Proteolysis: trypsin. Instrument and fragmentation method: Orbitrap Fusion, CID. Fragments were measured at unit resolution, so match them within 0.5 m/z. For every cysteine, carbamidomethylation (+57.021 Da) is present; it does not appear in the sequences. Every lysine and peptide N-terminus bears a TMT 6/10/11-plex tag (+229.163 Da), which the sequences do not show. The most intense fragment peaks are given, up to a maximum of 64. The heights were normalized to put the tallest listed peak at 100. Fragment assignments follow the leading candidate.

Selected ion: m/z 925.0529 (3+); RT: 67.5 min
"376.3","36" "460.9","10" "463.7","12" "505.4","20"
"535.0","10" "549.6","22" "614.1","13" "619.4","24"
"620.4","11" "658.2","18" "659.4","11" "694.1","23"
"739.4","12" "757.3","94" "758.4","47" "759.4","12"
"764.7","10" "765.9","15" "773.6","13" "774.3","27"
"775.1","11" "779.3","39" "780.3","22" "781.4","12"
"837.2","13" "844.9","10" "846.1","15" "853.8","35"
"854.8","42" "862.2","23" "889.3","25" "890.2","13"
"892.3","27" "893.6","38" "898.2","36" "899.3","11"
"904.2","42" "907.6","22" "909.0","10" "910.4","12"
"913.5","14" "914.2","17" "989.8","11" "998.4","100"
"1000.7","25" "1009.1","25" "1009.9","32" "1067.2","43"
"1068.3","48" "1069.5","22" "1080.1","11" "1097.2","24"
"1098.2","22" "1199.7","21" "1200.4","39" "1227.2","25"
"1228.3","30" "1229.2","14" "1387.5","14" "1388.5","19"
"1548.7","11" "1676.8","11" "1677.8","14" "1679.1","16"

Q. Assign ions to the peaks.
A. 376.3 [y1] | 505.4 [y2] | 619.4 [y3] | 779.3 [y4] | 463.7 [y5 2+] | 1097.2 [y7] | 773.6 [y10 2+] | 853.8 [y11 2+] | 1009.1 [y13 2+] | 658.2 [b4] | 757.3 [b5] | 1067.2 [b7] | 1227.2 [b8] | 1387.5 [b9] | 1199.7 [b17 2+] | 844.9 [y11-H2O 2+] | 694.1 [b9 2+ or y9 2+] | 620.4 [y3 iso1] | 758.4 [b5 iso1] | 780.3 [y4 iso1]

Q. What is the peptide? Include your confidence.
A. DSPEVYFCCCEGNM[+15.9949]CNEK - 99%